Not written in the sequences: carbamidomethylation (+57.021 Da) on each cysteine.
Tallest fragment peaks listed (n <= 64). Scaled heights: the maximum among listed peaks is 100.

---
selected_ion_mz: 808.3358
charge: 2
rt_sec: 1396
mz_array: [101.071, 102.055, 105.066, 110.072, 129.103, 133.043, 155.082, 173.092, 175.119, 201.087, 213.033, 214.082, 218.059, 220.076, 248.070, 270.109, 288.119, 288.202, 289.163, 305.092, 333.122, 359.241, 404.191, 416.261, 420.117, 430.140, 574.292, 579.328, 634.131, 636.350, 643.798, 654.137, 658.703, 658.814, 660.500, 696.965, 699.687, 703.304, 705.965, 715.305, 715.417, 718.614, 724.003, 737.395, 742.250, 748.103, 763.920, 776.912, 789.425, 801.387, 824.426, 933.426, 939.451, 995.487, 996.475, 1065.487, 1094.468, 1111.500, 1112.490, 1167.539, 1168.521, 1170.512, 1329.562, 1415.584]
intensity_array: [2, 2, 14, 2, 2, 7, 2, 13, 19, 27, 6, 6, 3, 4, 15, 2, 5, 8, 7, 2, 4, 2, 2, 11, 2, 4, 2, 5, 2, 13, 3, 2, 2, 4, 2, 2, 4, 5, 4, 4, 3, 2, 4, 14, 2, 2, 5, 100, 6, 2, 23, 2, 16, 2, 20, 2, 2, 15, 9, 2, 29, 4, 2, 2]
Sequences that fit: unidentified
Observed mass: 1614.657 Da

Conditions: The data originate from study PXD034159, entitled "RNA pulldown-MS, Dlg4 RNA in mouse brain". This one is from Mus musculus. Experimental condition: material: brain lysate; extract: RNA pulldown eluate (biotin elution). Peptides were generated by digestion with trypsin. Instrument = Q Exactive HF.